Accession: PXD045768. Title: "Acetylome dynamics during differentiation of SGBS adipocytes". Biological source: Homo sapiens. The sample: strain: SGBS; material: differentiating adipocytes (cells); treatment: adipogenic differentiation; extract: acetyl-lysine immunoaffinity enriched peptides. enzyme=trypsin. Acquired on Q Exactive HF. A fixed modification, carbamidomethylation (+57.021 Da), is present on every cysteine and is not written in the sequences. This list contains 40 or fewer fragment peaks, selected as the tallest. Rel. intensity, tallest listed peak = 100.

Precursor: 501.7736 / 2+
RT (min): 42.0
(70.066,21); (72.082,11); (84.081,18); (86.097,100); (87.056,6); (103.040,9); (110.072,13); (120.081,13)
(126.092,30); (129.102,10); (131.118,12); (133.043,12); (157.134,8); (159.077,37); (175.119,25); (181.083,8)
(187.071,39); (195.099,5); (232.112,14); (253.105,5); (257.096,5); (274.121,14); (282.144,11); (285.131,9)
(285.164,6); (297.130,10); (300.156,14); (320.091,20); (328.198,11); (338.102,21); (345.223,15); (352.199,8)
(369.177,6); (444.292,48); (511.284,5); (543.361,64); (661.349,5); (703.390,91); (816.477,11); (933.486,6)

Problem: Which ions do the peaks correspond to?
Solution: 175.119 y1; 345.223 y2; 444.292 y3; 543.361 y4; 703.390 y5; 352.199 y5^2; 816.477 y6; 187.071 b2; 300.156 b3; 328.198 y2-NH3; 282.144 b3-H2O; 159.077 a2; 274.121 LC internal; 72.082 V immonium; 86.097 L/I immonium; 126.092 K(ac)-NH3 immonium; 133.043 C(cam) immonium

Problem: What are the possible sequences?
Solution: DALCVVK(+42.01)R
Estimated probability: 99%

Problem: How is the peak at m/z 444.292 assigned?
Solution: At m/z 444.292 the ion is y3, which denotes the last 3 residues (VKR), charge 1+.

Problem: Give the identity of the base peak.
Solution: The peak at m/z 86.097 is the ion L/I immonium, which here means the immonium ion of leucine or isoleucine.

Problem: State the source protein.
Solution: T-complex protein 1 subunit alpha (TCP1, P17987), residues 394 to 401.